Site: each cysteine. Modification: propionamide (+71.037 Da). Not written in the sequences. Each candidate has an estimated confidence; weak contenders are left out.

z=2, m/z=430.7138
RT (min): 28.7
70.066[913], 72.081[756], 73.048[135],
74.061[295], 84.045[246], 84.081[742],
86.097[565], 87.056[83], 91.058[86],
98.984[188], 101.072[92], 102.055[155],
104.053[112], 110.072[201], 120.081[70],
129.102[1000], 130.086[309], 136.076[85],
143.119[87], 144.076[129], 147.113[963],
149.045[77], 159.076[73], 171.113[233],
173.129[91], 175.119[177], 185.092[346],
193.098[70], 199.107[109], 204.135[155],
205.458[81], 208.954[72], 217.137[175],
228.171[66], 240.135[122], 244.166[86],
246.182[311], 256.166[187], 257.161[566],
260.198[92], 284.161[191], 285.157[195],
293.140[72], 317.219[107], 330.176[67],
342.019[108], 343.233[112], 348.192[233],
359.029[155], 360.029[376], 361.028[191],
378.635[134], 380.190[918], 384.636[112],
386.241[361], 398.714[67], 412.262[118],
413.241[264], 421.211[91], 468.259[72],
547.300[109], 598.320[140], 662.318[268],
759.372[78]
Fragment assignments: 147.113 y1, 246.182 y2, 343.233 y3, 662.318 y6, 759.372 y7, 380.190 y7++, 199.107 b2, 129.102 y1-H2O, 130.086 y1-NH3, 228.171 y2-H2O, 598.320 y6-CH4SO, 348.192 y7-CH4SO++, 74.061 a1, 171.113 a2, 398.714 p-CH4SO++, 70.066 Imm-P, 72.081 Imm-V, 84.081 Imm-K-NH3, 104.053 Imm-M
Peptide: TPDGM[Oxidation]PVK
ID confidence: very strong
Mods: oxidation on M5; Formula: C36H61N9O13S; Calculated monoisotopic mass: 859.4110 Da; Precursor error: +2.4 ppm; Share of listed intensity explained: 51%; Bonds covered: 5 of 7; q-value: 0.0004; Observed mass: 859.413 Da

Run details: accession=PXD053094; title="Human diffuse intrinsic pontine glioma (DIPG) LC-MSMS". Taxonomy: Homo sapiens. Sample details: material: anti-Flag immunoprecipitate from whole-cell lysate; extract: Flag affinity pull-down, SDS-PAGE gel bands. The digest was prepared with trypsin. Which instrument and fragmentation? Q Exactive HF and HCD.